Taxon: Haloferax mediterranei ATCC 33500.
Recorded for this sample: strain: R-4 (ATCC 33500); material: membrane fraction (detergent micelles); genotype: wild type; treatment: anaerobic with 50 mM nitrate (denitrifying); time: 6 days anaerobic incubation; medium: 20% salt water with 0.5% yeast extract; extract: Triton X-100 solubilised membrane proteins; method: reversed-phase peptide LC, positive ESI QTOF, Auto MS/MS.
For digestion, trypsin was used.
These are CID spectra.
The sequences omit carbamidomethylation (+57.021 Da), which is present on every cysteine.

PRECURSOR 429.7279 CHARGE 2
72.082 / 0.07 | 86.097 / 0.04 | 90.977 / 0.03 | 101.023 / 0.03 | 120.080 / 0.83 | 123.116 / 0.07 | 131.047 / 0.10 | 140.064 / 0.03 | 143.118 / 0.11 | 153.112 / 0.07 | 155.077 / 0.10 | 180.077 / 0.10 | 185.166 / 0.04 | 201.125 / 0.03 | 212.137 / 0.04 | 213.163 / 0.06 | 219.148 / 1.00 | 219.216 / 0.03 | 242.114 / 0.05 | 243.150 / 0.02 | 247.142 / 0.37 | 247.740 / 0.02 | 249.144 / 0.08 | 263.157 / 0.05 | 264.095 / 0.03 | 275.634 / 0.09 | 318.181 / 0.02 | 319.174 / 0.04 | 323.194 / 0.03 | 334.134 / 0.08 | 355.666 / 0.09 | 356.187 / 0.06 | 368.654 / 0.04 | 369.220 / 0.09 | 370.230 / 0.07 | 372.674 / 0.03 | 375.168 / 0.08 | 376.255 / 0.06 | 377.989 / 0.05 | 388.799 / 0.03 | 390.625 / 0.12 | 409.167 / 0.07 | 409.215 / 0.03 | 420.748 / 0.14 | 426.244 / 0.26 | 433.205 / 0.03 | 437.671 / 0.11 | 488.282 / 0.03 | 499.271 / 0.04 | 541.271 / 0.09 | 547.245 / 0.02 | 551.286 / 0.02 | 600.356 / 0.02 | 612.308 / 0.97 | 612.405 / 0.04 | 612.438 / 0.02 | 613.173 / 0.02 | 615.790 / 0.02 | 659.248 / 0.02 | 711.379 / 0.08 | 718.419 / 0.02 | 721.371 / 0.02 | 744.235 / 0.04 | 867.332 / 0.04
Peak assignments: imm(V) at 72.082 | imm(F) at 120.080 | a2 at 219.148 | b2 at 247.142 | b3 at 318.181 | y7++ at 356.187 | y3 at 369.220 | y4-NH3 at 409.215 | y4 at 426.244 | b4 at 433.205 | y5 at 541.271 | y6 at 612.308 | y7 at 711.379
Putative peptide: FVADGPPR
Match confidence: very high
Also possible: none close
PTMs: none
Monoisotopic mass: 857.4396 Da
Bond coverage: 5 of 7
Protein: ABC transporter ATP-binding protein (abc12A, I3R2X6)
Taxon: Haloferax mediterranei
Neutral mass: 857.441 Da
Order taken from the database: P6-R8